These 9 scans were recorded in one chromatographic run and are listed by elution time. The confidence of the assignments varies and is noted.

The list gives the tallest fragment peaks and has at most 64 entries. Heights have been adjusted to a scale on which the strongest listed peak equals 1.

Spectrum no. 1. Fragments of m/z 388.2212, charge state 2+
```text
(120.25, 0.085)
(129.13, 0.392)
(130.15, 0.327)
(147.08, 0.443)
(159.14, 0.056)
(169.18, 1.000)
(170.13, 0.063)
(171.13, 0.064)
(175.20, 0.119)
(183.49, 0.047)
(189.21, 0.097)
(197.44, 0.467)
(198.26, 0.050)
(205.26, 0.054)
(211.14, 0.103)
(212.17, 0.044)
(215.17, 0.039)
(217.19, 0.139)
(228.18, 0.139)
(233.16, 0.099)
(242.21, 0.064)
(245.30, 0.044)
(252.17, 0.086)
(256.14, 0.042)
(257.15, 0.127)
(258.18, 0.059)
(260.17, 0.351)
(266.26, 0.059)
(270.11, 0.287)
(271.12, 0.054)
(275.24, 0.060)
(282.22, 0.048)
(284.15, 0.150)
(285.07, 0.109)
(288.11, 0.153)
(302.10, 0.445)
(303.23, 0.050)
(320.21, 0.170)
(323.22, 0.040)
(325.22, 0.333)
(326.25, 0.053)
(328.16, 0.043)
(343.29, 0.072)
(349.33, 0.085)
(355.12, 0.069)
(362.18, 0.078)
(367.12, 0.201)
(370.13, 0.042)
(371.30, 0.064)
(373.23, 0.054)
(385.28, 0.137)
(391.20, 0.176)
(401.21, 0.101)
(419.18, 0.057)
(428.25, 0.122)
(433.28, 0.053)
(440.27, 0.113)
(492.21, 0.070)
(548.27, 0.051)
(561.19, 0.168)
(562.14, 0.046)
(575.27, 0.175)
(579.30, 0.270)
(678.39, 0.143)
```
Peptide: PVSTMIK
Probability: 99%
Theoretical neutral mass: 774.4310 Da
Precursor error: -4.0 ppm
Bond coverage: 6 of 6
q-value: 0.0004
Peptide ends: one end was not made by the enzyme
Interpreted peaks:
129.13  y1-H2O
147.08  y1
169.18  a2
242.21  y2-H2O
256.14  a3
260.17  y2
266.26  b3-H2O
284.15  b3
367.12  b4-H2O
373.23  y3-H2O
385.28  b4
391.20  y3
492.21  y4
579.30  y5
678.39  y6

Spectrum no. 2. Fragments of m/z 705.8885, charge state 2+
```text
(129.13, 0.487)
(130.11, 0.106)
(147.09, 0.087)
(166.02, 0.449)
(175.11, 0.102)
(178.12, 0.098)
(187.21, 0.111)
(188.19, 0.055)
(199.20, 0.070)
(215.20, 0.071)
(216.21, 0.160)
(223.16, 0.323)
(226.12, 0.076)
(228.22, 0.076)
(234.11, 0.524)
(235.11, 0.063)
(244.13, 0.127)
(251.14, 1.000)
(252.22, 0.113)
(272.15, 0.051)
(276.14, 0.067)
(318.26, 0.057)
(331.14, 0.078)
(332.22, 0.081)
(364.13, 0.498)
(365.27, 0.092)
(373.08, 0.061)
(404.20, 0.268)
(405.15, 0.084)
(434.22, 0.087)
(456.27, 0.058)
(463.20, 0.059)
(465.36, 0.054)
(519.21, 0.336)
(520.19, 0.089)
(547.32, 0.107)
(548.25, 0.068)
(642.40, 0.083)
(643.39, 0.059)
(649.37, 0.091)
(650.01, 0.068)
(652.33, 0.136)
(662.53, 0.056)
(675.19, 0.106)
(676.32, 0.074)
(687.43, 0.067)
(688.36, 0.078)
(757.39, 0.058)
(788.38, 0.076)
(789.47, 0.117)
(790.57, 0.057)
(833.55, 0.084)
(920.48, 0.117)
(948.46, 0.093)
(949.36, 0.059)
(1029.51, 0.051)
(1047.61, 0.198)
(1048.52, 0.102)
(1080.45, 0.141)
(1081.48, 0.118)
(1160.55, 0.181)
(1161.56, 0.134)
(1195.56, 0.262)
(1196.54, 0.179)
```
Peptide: IHLVDKWN[Deamidated]GLSK
Probability: 95%
Theoretical neutral mass: 1409.7667 Da
Precursor error: -3.0 ppm
Bond coverage: 9 of 11
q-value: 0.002
Interpreted peaks:
129.13  y1-H2O
147.09  y1
223.16  a2
234.11  y2
251.14  b2
364.13  b3
365.27  b3 iso1
404.20  y4
405.15  y4 iso1
463.20  b4
519.21  y5
520.19  y5 iso1
649.37  y11^2
687.43  y6-H2O
833.55  y7
948.46  y8
949.36  y8 iso1
1029.51  y9-H2O
1047.61  y9
1048.52  y9 iso1
1160.55  y10
1161.56  y10 iso1

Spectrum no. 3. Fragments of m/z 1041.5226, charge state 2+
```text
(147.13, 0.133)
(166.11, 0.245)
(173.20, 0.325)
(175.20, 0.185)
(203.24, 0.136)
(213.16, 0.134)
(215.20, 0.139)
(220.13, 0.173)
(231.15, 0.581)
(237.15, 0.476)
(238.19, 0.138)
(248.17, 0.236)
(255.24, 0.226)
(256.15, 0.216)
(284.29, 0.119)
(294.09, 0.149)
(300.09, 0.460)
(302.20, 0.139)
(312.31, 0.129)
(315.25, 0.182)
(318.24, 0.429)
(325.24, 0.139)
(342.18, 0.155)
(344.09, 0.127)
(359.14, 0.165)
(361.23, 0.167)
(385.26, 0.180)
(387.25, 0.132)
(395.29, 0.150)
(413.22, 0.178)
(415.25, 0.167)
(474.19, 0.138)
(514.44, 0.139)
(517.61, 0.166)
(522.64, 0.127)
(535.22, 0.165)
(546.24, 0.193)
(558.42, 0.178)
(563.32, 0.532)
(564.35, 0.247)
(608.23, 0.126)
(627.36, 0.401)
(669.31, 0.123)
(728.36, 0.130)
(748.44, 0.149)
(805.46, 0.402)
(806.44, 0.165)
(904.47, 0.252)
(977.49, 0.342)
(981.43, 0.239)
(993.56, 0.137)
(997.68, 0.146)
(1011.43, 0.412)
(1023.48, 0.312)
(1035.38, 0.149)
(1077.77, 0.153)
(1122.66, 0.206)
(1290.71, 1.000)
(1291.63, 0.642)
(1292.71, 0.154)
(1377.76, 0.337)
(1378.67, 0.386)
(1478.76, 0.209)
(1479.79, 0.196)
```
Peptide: TESITATSPASMVGGKPGSFR isolated at M+1
Probability: 99%
Theoretical neutral mass: 2080.0259 Da
Bond coverage: 11 of 20
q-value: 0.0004
Interpreted peaks:
175.20  y1
203.24  a2
213.16  b2-H2O
231.15  b2
300.09  b3-H2O
318.24  b3
413.22  b4-H2O
514.44  b5-H2O
546.24  y5-NH3
563.32  y5
564.35  y5 iso1
748.44  y7
805.46  y8
806.44  y8 iso1
904.47  y9
1122.66  y11
1290.71  y13
1291.63  y13 iso1
1377.76  y14
1478.76  y15
1479.79  y15 iso1

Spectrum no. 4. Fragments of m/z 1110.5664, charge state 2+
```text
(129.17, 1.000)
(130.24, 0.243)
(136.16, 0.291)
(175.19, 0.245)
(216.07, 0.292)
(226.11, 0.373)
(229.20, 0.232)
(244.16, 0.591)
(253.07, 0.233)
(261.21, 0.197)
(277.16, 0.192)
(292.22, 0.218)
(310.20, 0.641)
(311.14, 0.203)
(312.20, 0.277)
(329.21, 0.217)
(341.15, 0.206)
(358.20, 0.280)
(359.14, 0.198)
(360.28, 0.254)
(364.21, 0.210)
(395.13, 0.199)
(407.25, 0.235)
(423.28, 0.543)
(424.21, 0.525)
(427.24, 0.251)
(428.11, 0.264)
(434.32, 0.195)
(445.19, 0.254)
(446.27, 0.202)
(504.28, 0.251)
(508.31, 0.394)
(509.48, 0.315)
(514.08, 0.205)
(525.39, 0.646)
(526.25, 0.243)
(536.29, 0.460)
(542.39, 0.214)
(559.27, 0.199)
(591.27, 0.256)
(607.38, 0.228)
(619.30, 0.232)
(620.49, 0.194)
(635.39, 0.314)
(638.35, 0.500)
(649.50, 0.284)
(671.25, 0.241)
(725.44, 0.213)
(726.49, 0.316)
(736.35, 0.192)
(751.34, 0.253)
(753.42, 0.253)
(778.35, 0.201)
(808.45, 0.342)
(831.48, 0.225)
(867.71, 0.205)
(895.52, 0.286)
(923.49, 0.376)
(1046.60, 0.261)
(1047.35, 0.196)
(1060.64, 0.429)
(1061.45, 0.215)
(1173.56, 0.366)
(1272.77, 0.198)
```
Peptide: SDKNNEFIVIHN[Deamidated]GIITNYK
Probability: 99%
Theoretical neutral mass: 2219.1222 Da
Precursor error: -1.8 ppm
Bond coverage: 11 of 18
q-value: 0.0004
Interpreted peaks:
129.17  y1-H2O
136.16  Y immonium
175.19  a2
292.22  y2-H2O
310.20  y2
407.25  y3-NH3
427.24  b4-H2O
428.11  b4-NH3
445.19  b4
525.39  y4
526.25  y4 iso1
559.27  b5
638.35  y5
649.50  b11^2
671.25  b6-NH3
751.34  y6
808.45  y7
831.48  y14^2
923.49  y8
1060.64  y9
1061.45  y9 iso1
1173.56  y10
1272.77  y11

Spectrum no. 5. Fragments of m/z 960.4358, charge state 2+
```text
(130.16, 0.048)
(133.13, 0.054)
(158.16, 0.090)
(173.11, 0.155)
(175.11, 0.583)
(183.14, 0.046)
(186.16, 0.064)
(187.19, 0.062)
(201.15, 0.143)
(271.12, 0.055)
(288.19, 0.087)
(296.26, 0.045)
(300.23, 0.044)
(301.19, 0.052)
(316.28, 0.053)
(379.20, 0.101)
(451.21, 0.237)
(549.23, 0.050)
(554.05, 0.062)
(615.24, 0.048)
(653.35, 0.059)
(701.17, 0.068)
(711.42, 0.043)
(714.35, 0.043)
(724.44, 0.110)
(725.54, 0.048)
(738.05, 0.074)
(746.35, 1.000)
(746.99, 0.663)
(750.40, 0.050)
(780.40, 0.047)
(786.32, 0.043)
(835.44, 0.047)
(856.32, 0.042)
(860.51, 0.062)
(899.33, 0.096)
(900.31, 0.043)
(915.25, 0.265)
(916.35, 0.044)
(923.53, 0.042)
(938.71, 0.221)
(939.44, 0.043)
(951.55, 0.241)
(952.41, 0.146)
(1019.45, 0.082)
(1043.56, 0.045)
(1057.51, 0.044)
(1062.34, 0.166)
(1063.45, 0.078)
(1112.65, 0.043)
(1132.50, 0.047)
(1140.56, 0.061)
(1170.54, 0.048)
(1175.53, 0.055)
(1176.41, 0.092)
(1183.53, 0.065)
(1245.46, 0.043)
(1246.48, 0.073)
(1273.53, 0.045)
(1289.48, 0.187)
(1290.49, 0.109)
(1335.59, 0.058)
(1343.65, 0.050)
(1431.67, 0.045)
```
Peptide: LSLDGQNIYNAC[Carbamidomethyl]C[Carbamidomethyl]TLR and a sodium ion in place of a proton (+21.982 Da), position not fixed by the fragments
Probability: 90%
Interpreted peaks:
158.16  y1-NH3
173.11  a2
175.11  y1
183.14  b2-H2O
201.15  b2
271.12  y2-NH3
288.19  y2
296.26  b3-H2O
451.21  b4
549.23  y4
750.40  b7
780.40  y6
835.44  a8
860.51  y14^2
951.55  precursor-H2O^2
1057.51  y8
1140.56  b10
1170.54  y9
1183.53  a11
1343.65  a12

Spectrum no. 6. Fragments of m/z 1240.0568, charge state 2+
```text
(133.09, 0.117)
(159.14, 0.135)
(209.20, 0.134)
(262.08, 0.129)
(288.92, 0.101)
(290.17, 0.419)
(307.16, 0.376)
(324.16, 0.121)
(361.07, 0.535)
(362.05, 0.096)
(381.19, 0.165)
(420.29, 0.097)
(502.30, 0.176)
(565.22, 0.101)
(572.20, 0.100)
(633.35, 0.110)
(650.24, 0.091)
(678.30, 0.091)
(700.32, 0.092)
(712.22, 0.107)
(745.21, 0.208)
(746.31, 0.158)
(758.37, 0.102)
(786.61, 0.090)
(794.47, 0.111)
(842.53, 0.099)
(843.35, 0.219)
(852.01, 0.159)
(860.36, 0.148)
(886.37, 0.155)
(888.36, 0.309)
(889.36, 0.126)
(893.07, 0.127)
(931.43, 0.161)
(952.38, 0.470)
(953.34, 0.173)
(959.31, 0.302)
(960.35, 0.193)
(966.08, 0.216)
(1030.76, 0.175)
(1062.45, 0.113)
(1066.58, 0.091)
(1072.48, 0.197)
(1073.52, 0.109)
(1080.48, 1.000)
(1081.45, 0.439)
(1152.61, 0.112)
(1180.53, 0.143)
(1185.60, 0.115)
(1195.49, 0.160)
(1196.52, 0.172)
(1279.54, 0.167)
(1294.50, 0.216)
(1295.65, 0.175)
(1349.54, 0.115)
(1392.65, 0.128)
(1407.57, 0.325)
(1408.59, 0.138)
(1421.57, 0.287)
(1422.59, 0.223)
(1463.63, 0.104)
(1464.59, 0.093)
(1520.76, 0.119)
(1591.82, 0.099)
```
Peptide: no reliable match

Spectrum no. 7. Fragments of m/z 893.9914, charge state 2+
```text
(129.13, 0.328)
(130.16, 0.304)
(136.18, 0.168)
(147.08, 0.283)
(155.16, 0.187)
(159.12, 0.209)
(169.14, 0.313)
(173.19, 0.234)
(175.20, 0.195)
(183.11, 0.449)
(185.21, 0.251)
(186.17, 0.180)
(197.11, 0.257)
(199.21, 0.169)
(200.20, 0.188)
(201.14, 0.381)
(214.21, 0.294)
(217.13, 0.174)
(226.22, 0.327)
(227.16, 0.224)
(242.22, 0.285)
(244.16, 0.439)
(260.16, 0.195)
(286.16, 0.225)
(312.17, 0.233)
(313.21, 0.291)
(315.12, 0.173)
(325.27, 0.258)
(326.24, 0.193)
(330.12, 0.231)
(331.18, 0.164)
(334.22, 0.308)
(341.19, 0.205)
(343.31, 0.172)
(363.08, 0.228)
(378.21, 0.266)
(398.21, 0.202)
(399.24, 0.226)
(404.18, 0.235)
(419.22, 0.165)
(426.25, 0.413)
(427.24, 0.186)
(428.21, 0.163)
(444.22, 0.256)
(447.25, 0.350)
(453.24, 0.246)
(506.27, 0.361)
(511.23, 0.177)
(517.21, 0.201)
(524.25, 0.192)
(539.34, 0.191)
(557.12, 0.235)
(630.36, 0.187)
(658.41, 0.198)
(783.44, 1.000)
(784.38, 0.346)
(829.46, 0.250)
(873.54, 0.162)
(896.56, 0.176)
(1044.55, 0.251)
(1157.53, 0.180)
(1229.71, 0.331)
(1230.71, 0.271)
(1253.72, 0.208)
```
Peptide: EAENIPVHLPNIQALK isolated at M+1
Probability: 99%
Theoretical neutral mass: 1784.9785 Da
Bond coverage: 10 of 15
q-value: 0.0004
Interpreted peaks:
129.13  y1-H2O
147.08  y1
173.19  a2
183.11  b2-H2O
201.14  b2
242.22  y2-H2O
260.16  y2
312.17  b3-H2O
313.21  y3-H2O
330.12  b3
331.18  y3
444.22  b4
517.21  y9^2
557.12  b5
783.44  y7
784.38  y7 iso1
896.56  y8
1229.71  y11
1230.71  y11 iso1

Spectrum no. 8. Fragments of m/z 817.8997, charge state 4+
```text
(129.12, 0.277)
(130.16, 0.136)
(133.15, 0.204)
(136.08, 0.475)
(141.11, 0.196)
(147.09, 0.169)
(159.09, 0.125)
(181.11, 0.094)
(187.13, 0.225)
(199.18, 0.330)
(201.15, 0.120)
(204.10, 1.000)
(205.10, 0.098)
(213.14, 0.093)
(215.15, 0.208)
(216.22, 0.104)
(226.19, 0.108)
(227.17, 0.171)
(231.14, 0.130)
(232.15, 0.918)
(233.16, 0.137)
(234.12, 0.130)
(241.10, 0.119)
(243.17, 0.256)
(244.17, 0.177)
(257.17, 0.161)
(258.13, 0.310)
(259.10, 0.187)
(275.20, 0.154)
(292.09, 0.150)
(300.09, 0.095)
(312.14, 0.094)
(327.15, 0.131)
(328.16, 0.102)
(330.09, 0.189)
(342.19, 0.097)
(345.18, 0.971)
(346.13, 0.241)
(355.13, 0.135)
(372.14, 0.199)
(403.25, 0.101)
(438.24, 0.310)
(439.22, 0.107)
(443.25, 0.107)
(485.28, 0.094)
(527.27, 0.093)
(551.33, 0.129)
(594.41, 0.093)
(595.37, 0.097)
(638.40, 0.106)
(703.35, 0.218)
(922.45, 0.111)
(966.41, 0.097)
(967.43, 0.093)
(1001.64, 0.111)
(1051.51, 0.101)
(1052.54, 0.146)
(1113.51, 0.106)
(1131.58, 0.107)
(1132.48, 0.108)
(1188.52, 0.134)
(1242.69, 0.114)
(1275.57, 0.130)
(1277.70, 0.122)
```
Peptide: C[Carbamidomethyl]ALIEEAYGLDKIEFLQSHENQEIYQK
Probability: 90%
Theoretical neutral mass: 3267.5758 Da
Precursor error: -1.9 ppm
Bond coverage: 11 of 26
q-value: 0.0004
Peptide ends: one end was not made by the enzyme
Interpreted peaks:
129.12  y1-H2O
133.15  a1
136.08  Y immonium
147.09  y1
204.10  a2
232.15  b2
257.17  y2-H2O
258.13  y2-NH3
275.20  y2
327.15  b3-H2O
345.18  b3
438.24  y3
439.22  y3 iso1
551.33  y4
638.40  y10^2
922.45  y7
1051.51  y8
1131.58  y18^2
1188.52  y9
1275.57  y10

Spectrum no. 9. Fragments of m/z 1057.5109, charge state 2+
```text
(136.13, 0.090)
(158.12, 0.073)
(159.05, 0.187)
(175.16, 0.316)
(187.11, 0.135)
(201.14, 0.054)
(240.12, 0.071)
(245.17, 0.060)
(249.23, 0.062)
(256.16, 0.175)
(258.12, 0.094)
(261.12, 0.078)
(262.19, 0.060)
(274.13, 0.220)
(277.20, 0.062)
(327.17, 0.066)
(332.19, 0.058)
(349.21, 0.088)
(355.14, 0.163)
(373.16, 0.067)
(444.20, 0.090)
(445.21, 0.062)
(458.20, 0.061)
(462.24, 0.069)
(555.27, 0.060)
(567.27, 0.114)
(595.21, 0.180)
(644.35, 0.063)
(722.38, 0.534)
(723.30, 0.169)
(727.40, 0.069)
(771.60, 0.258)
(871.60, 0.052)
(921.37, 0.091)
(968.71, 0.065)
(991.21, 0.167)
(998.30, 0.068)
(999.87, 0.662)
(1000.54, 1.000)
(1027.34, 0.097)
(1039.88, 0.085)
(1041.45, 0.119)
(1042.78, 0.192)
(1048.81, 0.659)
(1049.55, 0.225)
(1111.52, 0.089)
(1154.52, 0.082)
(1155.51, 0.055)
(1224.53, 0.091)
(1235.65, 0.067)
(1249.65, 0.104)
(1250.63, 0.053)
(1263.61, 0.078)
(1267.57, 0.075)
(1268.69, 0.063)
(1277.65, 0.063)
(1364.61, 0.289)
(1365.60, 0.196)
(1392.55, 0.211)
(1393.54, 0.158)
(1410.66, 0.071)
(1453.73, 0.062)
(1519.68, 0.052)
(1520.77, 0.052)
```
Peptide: DASVAEAWLLGQEPYLSSR plus a sodium ion in place of a proton (+21.982 Da), site not determined
Probability: 90%
Interpreted peaks:
136.13  Y immonium
158.12  y1-NH3
175.16  y1
187.11  b2
245.17  y2-NH3
256.16  b3-H2O
262.19  y2
274.13  b3
332.19  y3-NH3
349.21  y3
355.14  b4-H2O
373.16  b4
444.20  b5
462.24  y4
567.27  a6
595.21  b6
722.38  y6
723.30  y6 iso1
871.60  y15^2
921.37  y16^2
991.21  y18-H2O^2
999.87  y18^2
1048.81  precursor-H2O^2
1235.65  a12
1263.61  b12
1364.61  a13
1392.55  b13
1393.54  b13 iso1
1519.68  y13
1520.77  y13 iso1

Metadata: Sample organism: Homo sapiens. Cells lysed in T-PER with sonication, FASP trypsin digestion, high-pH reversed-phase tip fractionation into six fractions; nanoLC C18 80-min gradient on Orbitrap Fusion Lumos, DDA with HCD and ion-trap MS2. Recorded for this sample: run type: fraction series; strain: HCCLM3; material: cultured cells; health: hepatocellular carcinoma; medium: DMEM with 10% fetal bovine serum; extract: whole-cell lysate tryptic peptides, high-pH reversed-phase fractionated; fraction: 5. Digestion: trypsin. Ion dissociation was performed by HCD. Fragment tolerance: 0.5 m/z.